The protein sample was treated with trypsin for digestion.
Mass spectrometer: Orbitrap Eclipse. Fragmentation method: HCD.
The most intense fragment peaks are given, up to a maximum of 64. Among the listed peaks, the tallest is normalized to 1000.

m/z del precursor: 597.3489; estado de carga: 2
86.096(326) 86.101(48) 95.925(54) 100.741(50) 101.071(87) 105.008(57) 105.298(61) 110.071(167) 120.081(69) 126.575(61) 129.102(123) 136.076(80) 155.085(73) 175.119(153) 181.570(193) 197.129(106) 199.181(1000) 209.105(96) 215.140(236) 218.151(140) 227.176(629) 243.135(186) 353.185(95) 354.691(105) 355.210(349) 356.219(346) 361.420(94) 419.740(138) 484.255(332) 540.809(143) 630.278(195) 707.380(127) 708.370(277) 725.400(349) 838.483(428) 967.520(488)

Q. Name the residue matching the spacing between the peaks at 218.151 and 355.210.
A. The residue matching the gap of 137.059 is histidine (H), residue mass 137.059.

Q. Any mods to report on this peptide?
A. No, none.

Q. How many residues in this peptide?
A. The peptide has 10 residues.

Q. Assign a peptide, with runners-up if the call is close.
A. LLEIQLEHAK
Confidence: 99%

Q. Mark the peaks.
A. a2 199.181 | b2 227.176 | y8 967.520 | y7 838.483 | y3 355.210 | y6 725.400 | b3 356.219 | y4 484.255 | immonium L/I 86.096 | y6-NH3 708.370 | LE-CO internal 215.140 | LE internal 243.135 | immonium H 110.071 | y9²⁺ 540.809 | y2 218.151 | y7²⁺ 419.740 | y6-H2O 707.380 | y1-H2O 129.102 | y6-NH3²⁺ 354.691 | HA internal 209.105 | immonium Q 101.071

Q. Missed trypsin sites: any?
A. No missed sites.

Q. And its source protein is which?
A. Electrogenic aspartate/glutamate antiporter SLC25A13, mitochondrial (SLC25A13, Q9UJS0), residues 155 to 164.

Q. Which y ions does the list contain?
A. y2, y3, y4, y6, y7, y8 and y9.